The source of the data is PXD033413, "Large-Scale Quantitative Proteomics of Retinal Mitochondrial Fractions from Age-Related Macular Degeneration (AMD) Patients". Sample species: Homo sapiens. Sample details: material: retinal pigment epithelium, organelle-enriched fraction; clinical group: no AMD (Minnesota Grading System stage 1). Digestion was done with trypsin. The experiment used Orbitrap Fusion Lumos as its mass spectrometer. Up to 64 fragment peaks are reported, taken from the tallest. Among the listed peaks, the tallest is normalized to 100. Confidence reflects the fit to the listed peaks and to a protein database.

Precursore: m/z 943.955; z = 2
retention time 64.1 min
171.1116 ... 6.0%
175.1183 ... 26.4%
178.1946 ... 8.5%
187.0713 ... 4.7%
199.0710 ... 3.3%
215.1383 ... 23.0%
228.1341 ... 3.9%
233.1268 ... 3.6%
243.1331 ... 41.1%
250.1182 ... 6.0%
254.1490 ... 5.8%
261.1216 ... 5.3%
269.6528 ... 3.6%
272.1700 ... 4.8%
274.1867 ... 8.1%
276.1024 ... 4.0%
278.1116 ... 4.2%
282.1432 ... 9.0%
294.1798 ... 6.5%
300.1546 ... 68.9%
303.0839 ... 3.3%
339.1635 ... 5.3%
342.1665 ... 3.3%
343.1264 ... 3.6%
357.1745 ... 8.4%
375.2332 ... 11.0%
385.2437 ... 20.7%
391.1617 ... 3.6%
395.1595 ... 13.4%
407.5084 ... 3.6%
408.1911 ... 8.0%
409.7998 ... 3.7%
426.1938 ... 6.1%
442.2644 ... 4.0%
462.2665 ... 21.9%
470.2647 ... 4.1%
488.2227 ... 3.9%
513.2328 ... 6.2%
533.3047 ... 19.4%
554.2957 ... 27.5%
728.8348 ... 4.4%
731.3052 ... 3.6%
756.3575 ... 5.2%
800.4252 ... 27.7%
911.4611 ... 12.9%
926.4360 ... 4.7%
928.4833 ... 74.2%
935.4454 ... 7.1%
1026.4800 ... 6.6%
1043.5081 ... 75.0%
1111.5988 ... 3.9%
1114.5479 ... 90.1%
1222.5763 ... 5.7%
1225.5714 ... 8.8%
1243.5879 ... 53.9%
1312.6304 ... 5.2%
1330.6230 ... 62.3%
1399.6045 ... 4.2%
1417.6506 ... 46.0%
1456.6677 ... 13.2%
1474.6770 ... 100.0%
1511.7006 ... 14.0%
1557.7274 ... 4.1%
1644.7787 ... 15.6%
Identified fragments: 171.1116: internal GL; 175.1183: y1; 187.0713: internal EG; 215.1383: a2; 228.1341: internal GLG; 243.1331: b2; 274.1867: y2; 282.1432: b3-H2O; 300.1546: b3; 339.1635: internal D(-18.01)GLA; 357.1745: internal EGLG; 375.2332: y3; 442.2644: a5; 462.2665: y4; 470.2647: b5; 533.3047: y5; 728.8348: y15-H2O^2+; 800.4252: y8; 911.4611: y9-NH3; 928.4833: y9; 935.4454: precursor-NH3^2+; 1026.4800: y10-NH3; 1043.5081: y10; 1114.5479: y11; 1225.5714: y12-H2O; 1243.5879: y12; 1330.6230: y13; 1417.6506: y14; 1456.6677: y15-H2O; 1474.6770: y15; 1644.7787: y17
Proposed peptide: LEGLGSSEADQD(-18.01)GLASTVR (confidence 0.85); another sequence or form (confidence 0.15)
Chemical formula: C77H127N23O32
Calculated monoisotopic mass: 1885.9017 Da
Explained intensity: 80%
Organism: Homo sapiens
Precursor neutral mass: 1885.895 Da
Order taken from the database: L1-E2, D12-L14